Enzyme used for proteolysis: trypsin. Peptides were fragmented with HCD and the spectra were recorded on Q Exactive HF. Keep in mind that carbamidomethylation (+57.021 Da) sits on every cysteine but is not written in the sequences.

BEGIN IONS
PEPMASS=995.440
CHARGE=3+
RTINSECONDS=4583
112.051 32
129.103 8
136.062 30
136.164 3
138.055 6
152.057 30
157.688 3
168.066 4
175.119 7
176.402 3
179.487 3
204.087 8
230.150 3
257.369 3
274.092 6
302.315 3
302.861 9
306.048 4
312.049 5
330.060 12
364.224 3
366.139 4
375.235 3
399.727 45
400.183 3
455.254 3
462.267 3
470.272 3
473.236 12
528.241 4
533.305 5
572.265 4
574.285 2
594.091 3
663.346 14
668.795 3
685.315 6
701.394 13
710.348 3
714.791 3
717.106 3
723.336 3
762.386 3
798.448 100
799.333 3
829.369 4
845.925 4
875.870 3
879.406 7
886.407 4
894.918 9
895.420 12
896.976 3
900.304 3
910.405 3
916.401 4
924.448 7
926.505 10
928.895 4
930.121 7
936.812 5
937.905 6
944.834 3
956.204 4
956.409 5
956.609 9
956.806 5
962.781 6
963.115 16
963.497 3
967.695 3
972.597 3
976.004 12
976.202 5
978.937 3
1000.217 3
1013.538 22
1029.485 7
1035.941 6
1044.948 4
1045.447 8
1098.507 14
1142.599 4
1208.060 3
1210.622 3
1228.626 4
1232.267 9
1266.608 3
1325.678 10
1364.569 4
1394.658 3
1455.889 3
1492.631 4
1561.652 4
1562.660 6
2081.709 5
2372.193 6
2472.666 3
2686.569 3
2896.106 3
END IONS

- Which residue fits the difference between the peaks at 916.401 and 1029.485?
  The residue matching the gap of 113.084 is leucine or isoleucine (L/I), residue mass 113.084.

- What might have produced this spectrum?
  TKDQPDGSSLS[Phospho]PAQS[Phospho]PSQSQPPAASSLR
Match confidence: near certain

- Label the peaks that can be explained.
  {"175.12": "y1", "375.24": "y3", "462.27": "y4", "533.31": "y5", "701.39": "y7", "798.45": "y8", "399.73": "y8 2+", "926.51": "y9", "1013.54": "y10", "1228.63": "y12", "1325.68": "y13", "663.35": "y13 2+", "894.92": "y17 2+", "230.15": "b2", "473.24": "b4", "685.32": "b6", "829.37": "b8", "916.40": "b9", "1029.49": "b10", "1364.57": "b13", "1492.63": "b14", "1210.62": "y12-H2O", "845.93": "y17-H3PO4 2+", "886.41": "y17-NH3 2+", "1098.51": "b11-H3PO4", "1394.66": "b14-H3PO4", "1561.65": "b15-H3PO4", "1044.95": "b20-H3PO4 2+", "962.78": "precursor-H3PO4 3+", "400.18": "internal PSQS", "528.24": "internal PSQSQ", "895.42": "y17 2+ M+1", "963.12": "precursor-H3PO4 3+ M+1", "1045.45": "b20-H3PO4 2+ M+1", "1562.66": "b15-H3PO4 M+1"}

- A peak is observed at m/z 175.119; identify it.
  Assignment for m/z 175.119: y1, i.e. the last residue (R), charge 1+.

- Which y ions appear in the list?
  y1, y3, y4, y5, y7, y8, y9, y10, y12, y13 and y17.